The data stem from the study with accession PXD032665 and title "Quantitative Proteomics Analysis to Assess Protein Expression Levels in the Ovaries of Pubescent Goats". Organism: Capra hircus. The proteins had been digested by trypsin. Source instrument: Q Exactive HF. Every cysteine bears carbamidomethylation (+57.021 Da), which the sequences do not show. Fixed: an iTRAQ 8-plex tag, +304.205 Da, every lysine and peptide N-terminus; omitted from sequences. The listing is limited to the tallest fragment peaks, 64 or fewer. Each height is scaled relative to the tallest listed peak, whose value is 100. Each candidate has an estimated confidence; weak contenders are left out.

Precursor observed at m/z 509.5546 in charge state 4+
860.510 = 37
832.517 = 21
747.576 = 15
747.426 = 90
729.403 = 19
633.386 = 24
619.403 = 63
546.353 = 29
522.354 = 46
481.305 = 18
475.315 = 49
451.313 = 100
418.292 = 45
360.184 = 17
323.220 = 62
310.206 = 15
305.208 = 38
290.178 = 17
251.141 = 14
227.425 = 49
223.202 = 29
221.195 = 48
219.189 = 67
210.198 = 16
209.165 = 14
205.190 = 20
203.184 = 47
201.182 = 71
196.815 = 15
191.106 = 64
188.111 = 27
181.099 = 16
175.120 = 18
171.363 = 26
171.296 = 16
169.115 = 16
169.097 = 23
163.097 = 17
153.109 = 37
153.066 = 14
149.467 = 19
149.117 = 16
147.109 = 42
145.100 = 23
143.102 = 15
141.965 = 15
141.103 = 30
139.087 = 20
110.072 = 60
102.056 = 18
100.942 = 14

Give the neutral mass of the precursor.
Neutral mass = 4 × (m/z − 1.00728) = 2034.189 Da.

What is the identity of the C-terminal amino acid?
Lysine, K.

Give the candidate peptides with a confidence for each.
1) LGASNLPTGTSLPAK: near certain, 99%

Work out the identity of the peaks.
451.313 = y1; 522.354 = y2; 619.403 = y3; 310.206 = y3^2; 418.292 = b1; 475.315 = b2; 546.353 = b3; 633.386 = b4; 747.426 = b5; 860.510 = b6; 832.517 = a6; 305.208 = tag ion

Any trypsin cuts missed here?
Missed sites: 0.

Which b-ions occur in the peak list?
b1, b2, b3, b4, b5 and b6.